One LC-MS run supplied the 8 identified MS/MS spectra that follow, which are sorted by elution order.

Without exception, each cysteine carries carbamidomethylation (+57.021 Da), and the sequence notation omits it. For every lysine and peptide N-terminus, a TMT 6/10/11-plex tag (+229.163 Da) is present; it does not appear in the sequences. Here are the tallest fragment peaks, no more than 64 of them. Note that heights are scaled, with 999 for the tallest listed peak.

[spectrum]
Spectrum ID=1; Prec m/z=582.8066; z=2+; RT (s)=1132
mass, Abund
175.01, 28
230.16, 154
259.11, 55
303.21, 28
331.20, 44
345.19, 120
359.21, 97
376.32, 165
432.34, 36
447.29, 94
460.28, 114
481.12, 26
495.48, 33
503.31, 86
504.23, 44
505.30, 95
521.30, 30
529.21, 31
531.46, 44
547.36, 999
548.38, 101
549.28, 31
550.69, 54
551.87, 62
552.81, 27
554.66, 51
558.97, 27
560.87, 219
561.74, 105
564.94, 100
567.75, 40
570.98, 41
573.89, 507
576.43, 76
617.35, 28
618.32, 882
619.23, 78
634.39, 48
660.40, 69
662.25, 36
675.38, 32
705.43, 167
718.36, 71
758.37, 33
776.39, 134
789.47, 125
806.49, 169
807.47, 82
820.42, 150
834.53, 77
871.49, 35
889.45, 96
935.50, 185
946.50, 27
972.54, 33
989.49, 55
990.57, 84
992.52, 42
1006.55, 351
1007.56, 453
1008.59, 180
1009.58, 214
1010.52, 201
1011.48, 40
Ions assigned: 175.01 = y1 +R, 547.36 = y5, 820.42 = y8 +SAD, 345.19 = b1 +D, 432.34 = b2 +S, 503.31 = b3 +A, 618.32 = b4 +D, 675.38 = b5 +G, 776.39 = b6 +T, 889.45 = b7 +I, 990.57 = b8 +T, 259.11 = y2-NH3, 758.37 = b6-H2O, 871.49 = b7-H2O, 972.54 = b8-H2O, 573.89 = precursor-H2O(2+), 548.38 = y5+i, 619.23 = b4+i
Possible identities: {"DSADGTITR": "99%"}
Mods: only the fixed ones
Elemental formula: C44[13C]4H82N13[15N]O19
Bonds covered: 8 of 8
Neutral mass: 1163.599 Da

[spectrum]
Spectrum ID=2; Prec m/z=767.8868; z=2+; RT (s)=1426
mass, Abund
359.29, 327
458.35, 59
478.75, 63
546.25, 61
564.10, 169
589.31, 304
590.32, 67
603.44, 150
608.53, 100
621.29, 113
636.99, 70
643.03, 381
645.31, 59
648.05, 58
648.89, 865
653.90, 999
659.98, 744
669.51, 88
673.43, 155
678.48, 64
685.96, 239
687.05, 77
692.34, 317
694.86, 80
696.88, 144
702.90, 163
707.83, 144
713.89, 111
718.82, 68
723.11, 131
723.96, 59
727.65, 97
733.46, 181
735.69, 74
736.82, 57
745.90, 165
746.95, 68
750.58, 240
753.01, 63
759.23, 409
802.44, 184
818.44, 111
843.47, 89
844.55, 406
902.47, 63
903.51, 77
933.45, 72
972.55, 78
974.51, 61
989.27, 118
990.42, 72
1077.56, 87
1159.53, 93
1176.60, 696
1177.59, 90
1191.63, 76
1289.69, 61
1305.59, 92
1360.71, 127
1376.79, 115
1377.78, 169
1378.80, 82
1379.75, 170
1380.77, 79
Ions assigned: 359.29 = y3 +IAR, 733.46 = y7, 1077.56 = y10 +SQE, 1191.63 = y11 +N, 458.35 = b2 +NN, 673.43 = b4 +SQ, 802.44 = b5 +E, 903.51 = b6 +T, 974.51 = b7 +A, 1176.60 = b9 +SD, 1289.69 = b10 +I, 1360.71 = b11 +A, 972.55 = y9-H2O, 1159.53 = b9-NH3, 645.31 = a4, 759.23 = precursor-H2O(2+), 1177.59 = b9+i
Possible identities: {"NNSQETASDIAR": "99%"}
Mods: only the fixed ones
Elemental formula: C58[13C]4H104N19[15N]O25
Bonds covered: 9 of 11
Neutral mass: 1533.759 Da

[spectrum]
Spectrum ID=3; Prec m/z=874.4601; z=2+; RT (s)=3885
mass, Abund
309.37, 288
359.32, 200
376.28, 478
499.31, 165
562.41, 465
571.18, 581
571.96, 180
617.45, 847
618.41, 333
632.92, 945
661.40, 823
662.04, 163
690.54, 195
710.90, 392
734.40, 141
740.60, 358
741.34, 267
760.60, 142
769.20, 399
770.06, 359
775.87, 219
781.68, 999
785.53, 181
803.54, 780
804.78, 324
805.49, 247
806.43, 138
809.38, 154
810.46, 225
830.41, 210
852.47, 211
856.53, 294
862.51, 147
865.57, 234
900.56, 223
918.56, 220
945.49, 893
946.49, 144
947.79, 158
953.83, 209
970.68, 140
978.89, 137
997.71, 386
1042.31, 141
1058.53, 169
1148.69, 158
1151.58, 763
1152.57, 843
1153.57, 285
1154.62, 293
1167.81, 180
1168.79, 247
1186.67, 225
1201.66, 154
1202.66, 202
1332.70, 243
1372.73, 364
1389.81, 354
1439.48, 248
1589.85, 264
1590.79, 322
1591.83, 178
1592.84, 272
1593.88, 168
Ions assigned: 376.28 = y1 +K, 562.41 = y3 +GE, 690.54 = y4 +Q, 803.54 = y5 +I, 918.56 = y6 +D, 1148.69 = y8 +TE, 1332.70 = y10 +PS, 1389.81 = y11 +G, 830.41 = b6, 945.49 = b7 +D, 1058.53 = b8 +I, 1186.67 = b9 +Q, 1372.73 = b11 +GE, 785.53 = y5-H2O, 900.56 = y6-H2O, 359.32 = b1 or y1-NH3, 865.57 = precursor-H2O(2+), 946.49 = b7+i
Possible identities: {"EGPSTEDIQGEK": "99%"}
Mods: only the fixed ones
Elemental formula: C68[13C]8H124N16[15N]2O28
Bonds covered: 8 of 11
Neutral mass: 1746.906 Da

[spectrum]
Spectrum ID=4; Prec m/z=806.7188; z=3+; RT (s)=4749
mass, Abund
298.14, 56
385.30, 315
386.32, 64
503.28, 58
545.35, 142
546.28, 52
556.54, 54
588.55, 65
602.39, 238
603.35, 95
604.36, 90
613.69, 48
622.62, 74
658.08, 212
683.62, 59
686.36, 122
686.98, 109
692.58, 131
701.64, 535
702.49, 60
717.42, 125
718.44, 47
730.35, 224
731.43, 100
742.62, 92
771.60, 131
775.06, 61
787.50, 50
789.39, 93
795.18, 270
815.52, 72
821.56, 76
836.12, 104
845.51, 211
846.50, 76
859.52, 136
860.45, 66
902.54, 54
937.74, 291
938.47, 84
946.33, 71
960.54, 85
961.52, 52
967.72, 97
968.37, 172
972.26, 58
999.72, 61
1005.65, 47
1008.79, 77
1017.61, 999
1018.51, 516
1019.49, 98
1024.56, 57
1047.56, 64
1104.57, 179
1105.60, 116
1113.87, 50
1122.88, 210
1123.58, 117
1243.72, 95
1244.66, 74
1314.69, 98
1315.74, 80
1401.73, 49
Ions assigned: 385.30 = y3 +PLR, 545.35 = y4 +C, 602.39 = y5 +G, 730.35 = y6 +Q, 859.52 = y7 +E, 960.54 = y8 +T, 1047.56 = y9 +S, 1104.57 = y10 +G, 588.55 = y11(2+) +A, 1401.73 = y13 +PE, 701.64 = y13(2+), 787.50 = y15(2+) +GD, 503.28 = b3 +SGE, 717.42 = b5 +TL, 845.51 = b6 +Q, 902.54 = b7 +G, 1243.72 = b10 +DPE, 1314.69 = b11 +A, 658.08 = b11(2+), 686.36 = b12(2+) +G, 937.74 = b17(2+), 1122.88 = b20(2+) +CPL, 692.58 = y13-H2O(2+), 771.60 = b14-H2O(2+), 836.12 = b15-H2O(2+), 1017.61 = b18(2+) or b8, 386.32 = y3+i, 546.28 = y4+i, 603.35 = y5+i, 718.44 = b5+i, 731.43 = y6+i, 846.50 = b6+i, 860.45 = y7+i, 961.52 = y8+i, 1105.60 = y10+i, 1244.66 = b10+i, 1315.74 = b11+i
Possible identities: {"SGETLQGDPEAGSTEQGCPLR": "99%"}
Mods: only the fixed ones
Elemental formula: C95[13C]4H161N28[15N]O39S
Bonds covered: 15 of 20
Neutral mass: 2417.135 Da

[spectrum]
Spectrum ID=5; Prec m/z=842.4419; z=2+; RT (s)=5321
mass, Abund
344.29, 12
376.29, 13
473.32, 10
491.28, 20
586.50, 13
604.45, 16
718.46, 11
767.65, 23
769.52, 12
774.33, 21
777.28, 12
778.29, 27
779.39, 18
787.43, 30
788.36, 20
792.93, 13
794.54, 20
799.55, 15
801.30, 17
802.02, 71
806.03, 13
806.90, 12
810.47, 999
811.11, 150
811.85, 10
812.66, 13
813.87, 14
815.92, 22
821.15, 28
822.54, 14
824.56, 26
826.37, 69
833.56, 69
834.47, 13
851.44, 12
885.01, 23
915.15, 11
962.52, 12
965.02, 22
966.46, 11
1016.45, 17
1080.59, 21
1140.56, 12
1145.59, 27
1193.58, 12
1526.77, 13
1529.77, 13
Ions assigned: 1080.59 = y7
Possible identities: {"NFINDEM(ox)QAK": "90%"}
Mods: oxidation on M7
Elemental formula: C67[13C]8H120N16[15N]2O23S
Bonds covered: 1 of 9
Neutral mass: 1682.869 Da

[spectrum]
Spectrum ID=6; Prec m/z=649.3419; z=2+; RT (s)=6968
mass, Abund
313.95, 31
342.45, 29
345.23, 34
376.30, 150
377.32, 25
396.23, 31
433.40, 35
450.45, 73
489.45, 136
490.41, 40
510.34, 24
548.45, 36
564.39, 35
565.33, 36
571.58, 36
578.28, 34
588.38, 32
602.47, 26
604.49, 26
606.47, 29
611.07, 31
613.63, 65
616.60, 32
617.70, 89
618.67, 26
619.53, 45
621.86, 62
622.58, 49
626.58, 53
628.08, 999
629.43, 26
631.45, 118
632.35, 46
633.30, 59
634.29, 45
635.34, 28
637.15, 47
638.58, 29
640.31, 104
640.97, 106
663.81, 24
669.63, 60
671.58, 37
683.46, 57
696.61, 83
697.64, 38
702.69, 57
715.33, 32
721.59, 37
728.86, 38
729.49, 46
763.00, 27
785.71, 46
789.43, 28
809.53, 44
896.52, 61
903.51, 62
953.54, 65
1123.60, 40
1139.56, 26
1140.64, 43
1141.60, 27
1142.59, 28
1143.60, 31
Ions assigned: 489.45 = y4, 602.47 = y5 +L, 953.54 = y8 +GYM, 345.23 = b1 +D, 565.33 = b3 +GY, 809.53 = b5 +ML, 1123.60 = b8 +SLN, 640.31 = precursor-H2O(2+), 490.41 = y4+i
Possible identities: {"DGYMLSLNR": "90%"}
Mods: only the fixed ones
Elemental formula: C53[13C]4H93N14[15N]O17S
Bonds covered: 5 of 8
Neutral mass: 1296.669 Da

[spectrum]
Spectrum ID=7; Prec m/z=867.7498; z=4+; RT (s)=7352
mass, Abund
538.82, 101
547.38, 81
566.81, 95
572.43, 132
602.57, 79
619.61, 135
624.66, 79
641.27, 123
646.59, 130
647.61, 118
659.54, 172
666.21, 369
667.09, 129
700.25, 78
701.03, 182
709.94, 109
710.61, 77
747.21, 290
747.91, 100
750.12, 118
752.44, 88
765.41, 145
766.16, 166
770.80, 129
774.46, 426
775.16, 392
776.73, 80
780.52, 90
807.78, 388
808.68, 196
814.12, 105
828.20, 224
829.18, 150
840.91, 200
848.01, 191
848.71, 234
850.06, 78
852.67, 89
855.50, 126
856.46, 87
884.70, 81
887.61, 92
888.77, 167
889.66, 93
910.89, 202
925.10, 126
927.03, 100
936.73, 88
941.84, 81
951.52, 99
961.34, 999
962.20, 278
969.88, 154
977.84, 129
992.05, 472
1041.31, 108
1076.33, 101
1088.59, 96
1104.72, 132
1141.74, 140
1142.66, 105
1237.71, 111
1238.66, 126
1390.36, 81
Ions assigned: 547.38 = y3 +NGK, 646.59 = y4 +V, 1141.74 = y9, 848.01 = y12(2+) +PVK, 641.27 = y14(3+) +PE, 1076.33 = y16(2+) +TE, 884.70 = y21(3+), 566.81 = b6(2+), 602.57 = b7(2+) +A, 659.54 = b8(2+) +N, 709.94 = b9(2+) +T, 774.46 = b10(2+) +E, 887.61 = b12(2+) +PE, 776.73 = b15(3+) +PVK, 961.34 = y14(2+) or y23(3+), 1142.66 = y9+i
Possible identities: {"KTEVSEANTEPEPVKPEGLVVNGK": "99%"}
Mods: only the fixed ones
Elemental formula: C142[13C]16H263N33[15N]4O48
Bonds covered: 10 of 23
Neutral mass: 3466.970 Da

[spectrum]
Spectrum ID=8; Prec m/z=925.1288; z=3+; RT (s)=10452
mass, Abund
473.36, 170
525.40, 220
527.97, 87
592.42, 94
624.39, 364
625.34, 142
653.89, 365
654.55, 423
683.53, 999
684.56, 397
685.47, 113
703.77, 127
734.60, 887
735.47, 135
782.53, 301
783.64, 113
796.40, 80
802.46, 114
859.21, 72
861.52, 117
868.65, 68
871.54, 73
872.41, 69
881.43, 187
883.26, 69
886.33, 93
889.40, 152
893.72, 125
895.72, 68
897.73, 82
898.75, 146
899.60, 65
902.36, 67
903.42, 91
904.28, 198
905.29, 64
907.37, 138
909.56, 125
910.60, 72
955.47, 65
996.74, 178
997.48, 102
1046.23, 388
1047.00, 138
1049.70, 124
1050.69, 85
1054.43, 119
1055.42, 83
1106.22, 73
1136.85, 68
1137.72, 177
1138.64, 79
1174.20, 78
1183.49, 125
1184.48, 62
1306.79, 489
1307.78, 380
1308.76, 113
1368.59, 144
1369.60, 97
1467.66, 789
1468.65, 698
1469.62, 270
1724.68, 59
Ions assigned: 473.36 = y2 +PK, 683.53 = y4 +PL, 782.53 = y5 +V, 895.72 = y6 +L, 1049.70 = y8 +PG, 525.40 = y8(2+), 1306.79 = y10 +PC, 653.89 = y10(2+), 703.77 = y11(2+) +V, 796.40 = y13(2+) +GQ, 955.47 = b5, 1054.43 = b6 +V, 527.97 = b6(2+), 1183.49 = b7 +E, 592.42 = b7(2+), 1368.59 = b9 +GQ, 1467.66 = b10 +V, 734.60 = b10(2+), 1724.68 = b12 +PC, 996.74 = b15(2+) +PGL, 1046.23 = b16(2+) +V, 902.36 = b13-H2O(2+), 684.56 = y4+i, 783.64 = y5+i, 1050.69 = y8+i, 1055.42 = b6+i, 1184.48 = b7+i, 1307.78 = y10+i, 1369.60 = b9+i, 1468.65 = b10+i
Possible identities: {"ECM(ox)CEVEGQVPCPGLVPLPK": "99%"}
Mods: oxidation on M3
Elemental formula: C113[13C]8H199N27[15N]2O36S4
Bonds covered: 10 of 19
Neutral mass: 2772.365 Da

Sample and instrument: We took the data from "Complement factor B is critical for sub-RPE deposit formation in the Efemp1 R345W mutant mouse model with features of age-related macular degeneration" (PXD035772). The sample analysed here came from Mus musculus. Digest: trypsin. Measured on Orbitrap Fusion Lumos (CID). Fragment m/z values are accurate only to about 0.5.